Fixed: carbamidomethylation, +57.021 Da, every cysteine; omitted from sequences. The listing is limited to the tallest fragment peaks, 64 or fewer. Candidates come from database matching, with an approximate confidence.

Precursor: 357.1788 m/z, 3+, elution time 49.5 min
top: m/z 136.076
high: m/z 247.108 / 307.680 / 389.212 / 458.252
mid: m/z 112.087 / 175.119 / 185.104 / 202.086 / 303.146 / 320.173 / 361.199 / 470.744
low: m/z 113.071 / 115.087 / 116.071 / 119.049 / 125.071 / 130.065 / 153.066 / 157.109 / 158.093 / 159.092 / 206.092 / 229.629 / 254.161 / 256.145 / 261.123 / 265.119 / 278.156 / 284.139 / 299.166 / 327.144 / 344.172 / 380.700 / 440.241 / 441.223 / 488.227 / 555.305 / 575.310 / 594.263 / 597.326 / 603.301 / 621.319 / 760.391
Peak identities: 112.087 -> Imm-R-NH3; 136.076 -> Imm-Y; 157.109 -> y1-H2O; 158.093 -> y1-NH3; 159.092 -> Imm-W; 175.119 -> y1; 229.629 -> y3++; 254.161 -> int(RP); 256.145 -> int(PW-CO); 265.119 -> a2; 284.139 -> int(PW); 299.166 -> y4-NH3++; 307.680 -> y4++; 320.173 -> int(YR); 344.172 -> y2-NH3; 361.199 -> y2; 380.700 -> y5-NH3++; 389.212 -> y5++; 440.241 -> y3-H2O; 441.223 -> y3-NH3; 458.252 -> y3; 470.744 -> y6++; 594.263 -> b4-H2O; 597.326 -> y4-NH3; 603.301 -> int(YRPW); 760.391 -> y5-NH3
Proposed sequence: EYYRPWR
Certainty: firm, 99%
Theoretical neutral mass: 1068.5141 Da | Matched intensity: 77% | Cleavages seen: 6 of 6 | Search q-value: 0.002 | Stretches of unproven order: none

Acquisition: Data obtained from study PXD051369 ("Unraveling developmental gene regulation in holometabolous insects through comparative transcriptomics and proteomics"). Sample: Bombyx mori. Conditions of this sample: material: whole animal; time: egg, freshly laid (white); stage: egg. Cleavage enzyme: trypsin. Which instrument and fragmentation? Orbitrap Exploris 480 and HCD.